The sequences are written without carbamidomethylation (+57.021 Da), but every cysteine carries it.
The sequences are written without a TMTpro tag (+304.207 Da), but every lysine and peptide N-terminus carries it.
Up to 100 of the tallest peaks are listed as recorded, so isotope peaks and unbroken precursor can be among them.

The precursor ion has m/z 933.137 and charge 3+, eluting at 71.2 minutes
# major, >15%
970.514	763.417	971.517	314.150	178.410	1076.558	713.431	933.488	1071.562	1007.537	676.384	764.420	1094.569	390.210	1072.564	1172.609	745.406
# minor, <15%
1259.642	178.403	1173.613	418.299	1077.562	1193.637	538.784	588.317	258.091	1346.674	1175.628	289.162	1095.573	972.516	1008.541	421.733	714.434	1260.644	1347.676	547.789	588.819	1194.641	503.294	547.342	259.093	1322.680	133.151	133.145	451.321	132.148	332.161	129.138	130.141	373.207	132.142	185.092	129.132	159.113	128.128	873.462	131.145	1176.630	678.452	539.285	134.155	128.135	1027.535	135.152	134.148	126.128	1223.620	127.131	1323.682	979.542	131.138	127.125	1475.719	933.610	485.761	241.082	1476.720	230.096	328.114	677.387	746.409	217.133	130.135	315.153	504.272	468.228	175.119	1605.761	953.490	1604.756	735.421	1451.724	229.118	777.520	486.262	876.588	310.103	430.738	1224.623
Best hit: IEESPFSVEESSTTPCPLLTGGR
Probability: 0.99
Formula: C114[13C]7H194N28[15N]2O43S
Matched intensity: 82%
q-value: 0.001
Protein: Splicing factor, suppressor of white-apricot homolog (SFSWAP, Q12872)
Taxon: Homo sapiens
Observed mass: 2796.389 Da
Stretches of unproven order: P5-F6, P17-L18
Interpreted peaks:
126.128 reporter ion
127.125 reporter ion
127.131 reporter ion
128.128 reporter ion
128.135 reporter ion
129.132 reporter ion
129.138 reporter ion
130.135 reporter ion
130.141 reporter ion
131.138 reporter ion
131.145 reporter ion
132.142 reporter ion
132.148 reporter ion
133.145 reporter ion
133.151 reporter ion
134.148 reporter ion
134.155 reporter ion
135.152 reporter ion
175.119 y1
185.092 int. SP
229.118 int. VE
230.096 int. PC-CO
241.082 int. EE-H2O
258.091 int. PC
259.093 int. EE
289.162 y3
314.150 int. SPF-H2O
315.153 int. SPF-H2O isotope
332.161 int. SPF
390.210 y4
418.299 b1
468.228 int. PCPL
485.761 y9++
486.262 y9++ isotope
503.294 y5
547.342 b2
676.384 b3
677.387 b3 isotope
713.431 y7
714.434 y7 isotope
735.421 a4
745.406 b4-H2O
746.409 b4-H2O isotope
763.417 b4
764.420 b4 isotope
873.462 y8
953.490 y9-NH3
970.514 y9
971.517 y9 isotope
972.516 y9 2nd isotope
979.542 a6
1007.537 b6
1008.541 b6 isotope
1071.562 y10
1072.564 y10 isotope
1076.558 b7-H2O
1077.562 b7-H2O isotope
1094.569 b7
1095.573 b7 isotope
1172.609 y11
1173.613 y11 isotope
1175.628 b8-H2O
1176.630 b8-H2O isotope
1193.637 b8
1194.641 b8 isotope
1259.642 y12
1260.644 y12 isotope
1322.680 b9
1323.682 b9 isotope
1346.674 y13
1347.676 y13 isotope
1451.724 b10
1475.719 y14
1476.720 y14 isotope
1604.756 y15
1605.761 y15 isotope

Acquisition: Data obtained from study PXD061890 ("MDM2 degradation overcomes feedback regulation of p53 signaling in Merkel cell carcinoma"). Species of origin: Homo sapiens. Proteolysis was carried out with trypsin. Spectra were recorded on Orbitrap Fusion Lumos using HCD fragmentation.